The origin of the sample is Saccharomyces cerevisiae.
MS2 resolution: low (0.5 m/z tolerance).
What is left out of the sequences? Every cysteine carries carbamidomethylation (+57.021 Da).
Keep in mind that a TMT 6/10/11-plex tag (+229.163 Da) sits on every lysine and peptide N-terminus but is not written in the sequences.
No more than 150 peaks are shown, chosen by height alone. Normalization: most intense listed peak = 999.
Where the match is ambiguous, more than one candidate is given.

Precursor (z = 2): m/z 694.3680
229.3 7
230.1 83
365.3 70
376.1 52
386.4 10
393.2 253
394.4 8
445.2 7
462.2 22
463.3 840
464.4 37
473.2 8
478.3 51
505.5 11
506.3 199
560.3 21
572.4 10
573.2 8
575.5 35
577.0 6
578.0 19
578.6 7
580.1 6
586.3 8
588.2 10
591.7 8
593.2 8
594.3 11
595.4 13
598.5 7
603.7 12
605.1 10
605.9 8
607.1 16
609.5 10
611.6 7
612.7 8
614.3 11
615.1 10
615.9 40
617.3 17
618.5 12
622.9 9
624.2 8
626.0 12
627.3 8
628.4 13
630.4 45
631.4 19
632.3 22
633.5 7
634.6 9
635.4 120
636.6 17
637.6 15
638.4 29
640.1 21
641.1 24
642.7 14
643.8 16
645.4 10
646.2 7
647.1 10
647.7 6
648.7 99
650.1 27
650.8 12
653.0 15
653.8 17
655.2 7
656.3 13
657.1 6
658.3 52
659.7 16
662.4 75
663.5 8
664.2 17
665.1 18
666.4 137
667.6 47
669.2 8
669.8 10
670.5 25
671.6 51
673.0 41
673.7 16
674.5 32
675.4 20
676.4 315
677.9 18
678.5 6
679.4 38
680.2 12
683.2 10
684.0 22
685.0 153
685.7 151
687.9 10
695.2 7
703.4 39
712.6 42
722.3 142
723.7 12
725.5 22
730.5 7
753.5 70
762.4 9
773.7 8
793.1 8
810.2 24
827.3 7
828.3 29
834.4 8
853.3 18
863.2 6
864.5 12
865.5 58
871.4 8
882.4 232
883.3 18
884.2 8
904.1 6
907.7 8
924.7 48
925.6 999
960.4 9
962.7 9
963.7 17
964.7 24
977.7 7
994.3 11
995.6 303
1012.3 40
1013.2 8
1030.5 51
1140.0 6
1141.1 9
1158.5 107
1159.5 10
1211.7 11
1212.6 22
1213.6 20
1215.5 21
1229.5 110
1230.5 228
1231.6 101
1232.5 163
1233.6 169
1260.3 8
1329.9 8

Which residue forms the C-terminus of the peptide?
Lysine, written K.

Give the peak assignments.
y1 +K = 376.1, y2 +S = 463.3, y4 +GD = 635.4, y5 +S = 722.3, y6 +C = 882.4, y7 +I = 995.6, b1 +Y = 393.2, b2 +I = 506.3, b3 +C = 666.4, b4 +S = 753.5, b6 +GD = 925.6, b7 +S = 1012.3, y3-H2O = 560.3, y6-NH3 = 865.5, a1 = 365.3, a2 = 478.3, a3 = 638.4, a4 = 725.5, precursor-H2O 2+ = 685.0, y2 iso1 = 464.4, y4 iso1 = 636.6, y6 iso1 = 883.3, b7 iso1 = 1013.2

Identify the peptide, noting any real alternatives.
{"YICSGDSK": "99%"}

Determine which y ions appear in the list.
y1, y2, y4, y5, y6 and y7.

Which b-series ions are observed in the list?
b1, b2, b3, b4, b6 and b7.

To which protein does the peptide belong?
Pre-mRNA-processing factor 17 (CDC40, P40968), residues 397 to 404.

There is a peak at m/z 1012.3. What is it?
m/z 1012.3 is assigned as b7, that is, the first 7 residues (YICSGDS), charge 1+.